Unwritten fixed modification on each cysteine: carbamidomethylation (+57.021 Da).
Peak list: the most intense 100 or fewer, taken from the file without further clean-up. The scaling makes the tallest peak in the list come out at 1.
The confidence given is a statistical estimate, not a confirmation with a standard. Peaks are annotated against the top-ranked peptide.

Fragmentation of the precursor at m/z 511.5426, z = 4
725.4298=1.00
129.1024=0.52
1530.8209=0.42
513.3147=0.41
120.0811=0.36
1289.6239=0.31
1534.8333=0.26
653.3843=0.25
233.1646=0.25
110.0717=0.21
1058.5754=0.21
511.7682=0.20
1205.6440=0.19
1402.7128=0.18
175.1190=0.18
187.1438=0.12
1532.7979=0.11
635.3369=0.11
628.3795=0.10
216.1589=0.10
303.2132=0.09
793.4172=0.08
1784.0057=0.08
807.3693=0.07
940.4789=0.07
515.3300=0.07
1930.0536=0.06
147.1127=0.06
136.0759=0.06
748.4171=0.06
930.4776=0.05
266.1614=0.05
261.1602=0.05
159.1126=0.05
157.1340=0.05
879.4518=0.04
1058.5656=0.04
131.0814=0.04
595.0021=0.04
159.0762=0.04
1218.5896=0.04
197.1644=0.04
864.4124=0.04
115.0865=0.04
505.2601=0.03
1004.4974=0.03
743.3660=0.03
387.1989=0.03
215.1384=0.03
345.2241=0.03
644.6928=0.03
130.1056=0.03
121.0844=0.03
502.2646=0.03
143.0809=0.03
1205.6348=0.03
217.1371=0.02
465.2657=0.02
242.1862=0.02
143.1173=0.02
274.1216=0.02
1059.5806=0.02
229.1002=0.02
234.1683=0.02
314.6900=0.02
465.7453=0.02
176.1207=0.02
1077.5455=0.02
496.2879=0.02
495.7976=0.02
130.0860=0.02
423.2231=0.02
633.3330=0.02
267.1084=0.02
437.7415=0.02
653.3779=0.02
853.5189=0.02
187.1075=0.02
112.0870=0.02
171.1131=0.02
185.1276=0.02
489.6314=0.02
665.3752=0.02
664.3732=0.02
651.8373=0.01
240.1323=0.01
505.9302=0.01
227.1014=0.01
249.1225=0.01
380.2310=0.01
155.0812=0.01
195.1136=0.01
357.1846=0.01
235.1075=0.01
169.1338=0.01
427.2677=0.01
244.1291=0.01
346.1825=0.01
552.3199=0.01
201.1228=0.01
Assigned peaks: 175.12 is y(1) | 303.21 is y(2) | 266.16 is y(4) 2+ | 628.38 is y(5) | 314.69 is y(5) 2+ | 725.43 is y(6) | 853.52 is y(7) | 427.27 is y(7) 2+ | 495.80 is y(8) 2+ | 665.38 is y(11) 2+ | 595.00 is y(15) 3+ | 1930.05 is y(16) | 261.16 is b(2) | 513.31 is y(4)-H2O | 748.42 is b(13)-NH3 2+ | 233.16 is a(2) | 357.18 is internal-EAR | 423.22 is internal-PPVE | 110.07 is H immonium | 112.09 is R-NH3 immonium | 120.08 is F immonium | 121.08 is F immonium iso1 | 176.12 is y(1) iso1 | 234.17 is a(2) iso1
Ranked matches:
* LFEARPPLEHKPPVEKR, probability 99%
Mods: none
Calculated mass: 2042.1425 Da
Share of listed intensity explained: 39%
Cleavages seen: 10 of 16
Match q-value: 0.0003
Neutral mass: 2042.141 Da
Order taken from the database: E3-P6, P7-E9, V14-E15

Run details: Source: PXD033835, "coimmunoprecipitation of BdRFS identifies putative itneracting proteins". The sample analysed here came from Brachypodium distachyon. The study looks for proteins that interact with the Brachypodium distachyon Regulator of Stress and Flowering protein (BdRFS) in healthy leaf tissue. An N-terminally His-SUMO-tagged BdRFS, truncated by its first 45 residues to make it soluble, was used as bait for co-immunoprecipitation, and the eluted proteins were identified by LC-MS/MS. Co-IP eluates run briefly on 12.5% SDS-PAGE, excised as single band, reduced, alkylated, in-gel trypsin digested; nanoLC on C18 PepMap 25 cm, 30 min gradient; Q Exactive HF-X top-15 DDA with HCD. Recorded for this sample: material: leaf; health: healthy; extract: co-immunoprecipitation eluate, in-gel trypsin digest. Protease for the digest: trypsin. Processing: isotope clusters collapsed and converted to charge 1; other peaks left as measured.